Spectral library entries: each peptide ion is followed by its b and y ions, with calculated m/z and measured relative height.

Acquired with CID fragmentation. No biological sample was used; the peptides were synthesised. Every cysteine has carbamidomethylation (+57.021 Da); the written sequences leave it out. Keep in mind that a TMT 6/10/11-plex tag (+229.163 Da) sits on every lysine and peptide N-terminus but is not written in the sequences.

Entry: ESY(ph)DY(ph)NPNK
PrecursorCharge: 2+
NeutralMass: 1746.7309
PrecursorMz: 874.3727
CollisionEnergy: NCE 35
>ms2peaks
359.213, 30 b1+
376.276, 31 y1+
446.245, 11 b2+
490.319, 7 y2+
530.239, 1 y6++
587.371, 100 y3+
651.754, 3 y7++
689.274, 6 b3+
695.270, 1 y8++
701.414, 23 y4+
804.301, 83 b4+
944.444, 67 y5+
1047.331, 15 b5+
1059.471, 11 y6+
1161.374, 75 b6+
1258.427, 5 b7+
1302.501, 8 y7+
1372.470, 27 b8+
1389.533, 18 y8+

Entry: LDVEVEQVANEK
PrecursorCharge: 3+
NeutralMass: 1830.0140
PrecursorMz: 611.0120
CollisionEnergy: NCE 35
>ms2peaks
310.184, 5 y3++
376.276, 100 y1+
395.237, 9 y5++
458.281, 77 b2+
459.266, 9 y6++
505.318, 50 y2+
523.788, 5 y7++
557.350, 41 b3+
573.322, 9 y8++
619.361, 100 y3+
686.392, 27 b4+
687.377, 9 y10++
690.398, 91 y4+
785.461, 50 b5+
789.467, 9 y5+
914.503, 23 b6+
1042.562, 36 b7+
1141.630, 5 b8+

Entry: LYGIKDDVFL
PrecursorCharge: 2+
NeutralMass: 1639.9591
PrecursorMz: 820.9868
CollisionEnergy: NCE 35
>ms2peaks
343.254, 5 b1+
506.318, 4 b2+
517.344, 4 b5++
563.339, 2 b3+
574.858, 20 b6++
632.371, 100 b7++
649.863, 1 y9++
676.423, 3 b4+
681.905, 31 b8++
755.440, 40 b9++
965.551, 3 y6+
1078.635, 1 y7+
1135.656, 4 y8+
1298.719, 6 y9+

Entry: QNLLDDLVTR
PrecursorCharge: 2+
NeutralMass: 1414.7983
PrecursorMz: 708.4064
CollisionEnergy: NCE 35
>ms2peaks
276.167, 2 y2+
358.229, 14 b1+
359.690, 1 y6++
375.235, 3 y3+
472.272, 13 b2+
488.319, 100 y4+
585.356, 21 b3+
603.346, 87 y5+
698.440, 10 b4+
718.373, 5 y6+
813.467, 81 b5+
831.457, 14 y7+
928.494, 100 b6+
944.541, 8 y8+
1041.578, 22 b7+
1058.584, 21 y9+
1140.646, 13 b8+
1241.694, 9 b9+

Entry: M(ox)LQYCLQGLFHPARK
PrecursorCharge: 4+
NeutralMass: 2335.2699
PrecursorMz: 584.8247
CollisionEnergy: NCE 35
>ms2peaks
328.870, 1 y6+++
350.737, 6 y4++
376.276, 6 y1+
377.206, 6 b1+
385.571, 4 y8+++
419.266, 9 y5++
428.258, 6 y9+++
465.952, 9 y10+++
490.290, 6 b2+
492.801, 21 y6++
519.296, 11 y11+++
532.377, 2 y2+
549.343, 19 y7++
573.650, 9 y12+++
603.414, 1 y3+
616.336, 1 y13+++
618.348, 31 b3+
641.883, 100 y9++
654.031, 1 y14+++
654.341, 3 b14+++
698.425, 60 y10++
700.467, 2 y4+
778.440, 22 y11++
781.412, 17 b4+
818.912, 4 b11++
859.972, 12 y12++
941.442, 14 b5+
1054.526, 5 b6+

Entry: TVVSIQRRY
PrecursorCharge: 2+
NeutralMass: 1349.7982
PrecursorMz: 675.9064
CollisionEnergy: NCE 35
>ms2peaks
331.218, 4 b1+
338.182, 3 y2+
411.733, 1 y6++
430.286, 5 b2+
461.267, 1 y7++
494.283, 3 y3+
507.319, 7 b7++
510.801, 2 y8++
529.355, 7 b3+
585.369, 100 b8++
616.387, 4 b4+
622.342, 4 y4+
729.471, 3 b5+
822.458, 2 y6+
857.529, 4 b6+
921.526, 3 y7+
1013.630, 7 b7+
1020.595, 1 y8+

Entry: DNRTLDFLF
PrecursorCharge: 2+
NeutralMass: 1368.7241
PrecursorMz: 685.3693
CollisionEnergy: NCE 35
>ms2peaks
279.170, 2 y2+
345.197, 19 b1+
358.698, 2 b4++
415.240, 2 b5++
459.240, 2 b2+
472.754, 100 b6++
546.288, 33 b7++
602.830, 54 b8++
615.341, 3 b3+
654.350, 11 y5+
829.473, 1 b5+
911.499, 1 y7+
944.500, 3 b6+
1025.542, 17 y8+
1091.568, 3 b7+
1204.652, 1 b8+

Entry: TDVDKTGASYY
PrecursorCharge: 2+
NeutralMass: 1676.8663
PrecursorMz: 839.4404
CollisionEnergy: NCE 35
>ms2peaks
331.218, 10 b1+
345.145, 13 y2+
432.177, 1 y3+
446.245, 39 b2+
503.214, 2 y4+
509.774, 11 y7++
545.313, 11 b3+
560.235, 12 y5+
567.287, 1 y8++
588.337, 20 b7++
623.856, 40 b8++
660.340, 100 b4+
661.283, 29 y6+
667.372, 63 b9++
674.335, 3 y10++
748.904, 92 b10++
1017.598, 7 b5+
1018.541, 77 y7+
1118.646, 2 b6+
1133.568, 10 y8+
1175.667, 2 b7+
1232.636, 29 y9+
1246.704, 2 b8+
1333.736, 1 b9+
1347.663, 7 y10+